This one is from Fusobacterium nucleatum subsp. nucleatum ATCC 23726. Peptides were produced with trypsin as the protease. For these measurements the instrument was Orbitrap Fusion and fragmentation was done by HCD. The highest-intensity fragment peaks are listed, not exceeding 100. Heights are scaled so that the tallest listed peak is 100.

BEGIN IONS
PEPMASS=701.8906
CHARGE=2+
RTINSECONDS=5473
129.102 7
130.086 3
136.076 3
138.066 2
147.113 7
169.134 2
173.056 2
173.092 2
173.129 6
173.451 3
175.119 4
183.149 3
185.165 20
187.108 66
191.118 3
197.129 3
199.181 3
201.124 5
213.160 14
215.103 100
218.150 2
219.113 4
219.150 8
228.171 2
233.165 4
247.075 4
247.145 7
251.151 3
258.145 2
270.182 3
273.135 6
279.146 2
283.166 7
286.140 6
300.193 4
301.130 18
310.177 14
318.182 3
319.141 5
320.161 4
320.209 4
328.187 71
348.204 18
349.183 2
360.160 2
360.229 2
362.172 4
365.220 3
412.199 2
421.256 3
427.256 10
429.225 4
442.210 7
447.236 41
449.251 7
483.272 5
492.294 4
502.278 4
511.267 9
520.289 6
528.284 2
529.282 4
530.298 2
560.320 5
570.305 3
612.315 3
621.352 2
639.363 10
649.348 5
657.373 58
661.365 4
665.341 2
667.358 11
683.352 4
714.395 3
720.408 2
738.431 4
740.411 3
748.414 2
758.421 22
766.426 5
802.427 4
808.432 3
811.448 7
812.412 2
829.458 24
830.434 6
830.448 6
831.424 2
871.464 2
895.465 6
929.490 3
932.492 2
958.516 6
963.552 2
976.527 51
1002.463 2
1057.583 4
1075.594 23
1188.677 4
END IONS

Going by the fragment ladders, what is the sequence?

A neutral mass of 1401.767 Da follows from the precursor at m/z 701.8906 with charge 2+.

Reading the y ions from the C-terminus, with water plus a proton (19.018) as the start:
y1 147.113: +128.095 = K
y2 310.177: +163.064 = Y
y3 447.236: +137.059 = H
y4 560.320: +113.084 = L/I
y5 657.373: +97.053 = P
y6 758.421: +101.048 = T
y7 829.458: +71.037 = A
y8 976.527: +147.069 = F
y9 1075.594: +99.067 = V
y10 1188.677: +113.083 = L/I
How far from the last y ion to MH+? 214.10 = a gap, perhaps D + V

b ions read from the N-terminal end; the starting point is a proton (1.007):
b2 215.103: +214.096 = a gap, perhaps D + V
b3 328.187: +113.084 = L/I
b4 427.256: +99.069 = V

Combined: [214.096 Da]LVFATPLHYK. These steps give only the mass of each gap. Each L may be isoleucine.

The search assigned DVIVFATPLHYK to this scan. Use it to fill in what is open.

214.096: DV, 214.095 by calculation
Total: 1401.766 Da calculated, 1401.767 Da from the precursor.

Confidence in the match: 0.99
Ion assignments: {"129.102": "y1-H2O", "130.086": "y1-NH3", "136.076": "imm. Y", "147.113": "y1", "173.092": "internal AT", "185.165": "internal VI-CO", "187.108": "a2", "191.118": "internal FA-CO", "213.160": "internal VI", "215.103": "b2", "219.113": "internal FA", "219.150": "internal VF-CO", "247.145": "internal VF", "251.151": "internal LH", "273.135": "internal HY-CO", "300.193": "a3", "301.130": "internal HY", "310.177": "y2", "318.182": "internal VFA", "320.161": "internal FAT", "328.187": "b3", "348.204": "internal PLH", "360.229": "internal IVF", "427.256": "b4", "429.225": "y3-H2O", "447.236": "y3", "449.251": "internal TPLH", "511.267": "internal PLHY", "560.320": "y4", "657.373": "y5", "740.411": "y6-H2O", "758.421": "y6", "811.448": "y7-H2O", "829.458": "y7", "958.516": "y8-H2O", "976.527": "y8", "1057.583": "y9-H2O", "1075.594": "y9", "1188.677": "y10"}